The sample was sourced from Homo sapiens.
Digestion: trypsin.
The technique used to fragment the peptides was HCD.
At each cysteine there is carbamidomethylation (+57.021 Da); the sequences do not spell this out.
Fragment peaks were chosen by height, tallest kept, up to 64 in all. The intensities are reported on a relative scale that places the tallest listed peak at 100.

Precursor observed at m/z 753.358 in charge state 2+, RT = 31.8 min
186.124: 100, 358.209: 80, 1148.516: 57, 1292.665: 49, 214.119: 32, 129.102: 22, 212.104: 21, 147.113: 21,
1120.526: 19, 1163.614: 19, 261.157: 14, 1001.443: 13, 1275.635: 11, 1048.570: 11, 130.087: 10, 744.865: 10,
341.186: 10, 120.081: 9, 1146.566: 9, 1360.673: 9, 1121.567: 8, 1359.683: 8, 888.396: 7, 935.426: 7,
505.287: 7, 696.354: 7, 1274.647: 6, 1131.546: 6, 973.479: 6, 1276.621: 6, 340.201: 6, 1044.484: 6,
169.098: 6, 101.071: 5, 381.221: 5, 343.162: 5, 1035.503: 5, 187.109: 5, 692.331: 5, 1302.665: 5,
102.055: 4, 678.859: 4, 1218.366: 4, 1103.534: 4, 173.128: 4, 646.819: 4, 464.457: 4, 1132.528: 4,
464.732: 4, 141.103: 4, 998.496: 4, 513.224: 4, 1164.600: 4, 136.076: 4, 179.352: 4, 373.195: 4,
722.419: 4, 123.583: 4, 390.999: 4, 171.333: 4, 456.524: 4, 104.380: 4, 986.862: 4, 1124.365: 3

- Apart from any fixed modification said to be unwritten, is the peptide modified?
  No, none.

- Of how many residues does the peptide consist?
  Number of residues: 12.

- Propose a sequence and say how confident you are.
  NVEDNCRLFPNK
How sure: 99%

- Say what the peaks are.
  imm. E 102.055 | imm. F 120.081 | y1-H2O 129.102 | y1-NH3 130.087 | y1 147.113 | a2 186.124 | PN internal 212.104 | b2 214.119 | y2 261.157 | y3-H2O 340.201 | y3-NH3 341.186 | b3 343.162 | y3 358.209 | b8 1001.443 | a9 1120.526 | b9 1148.516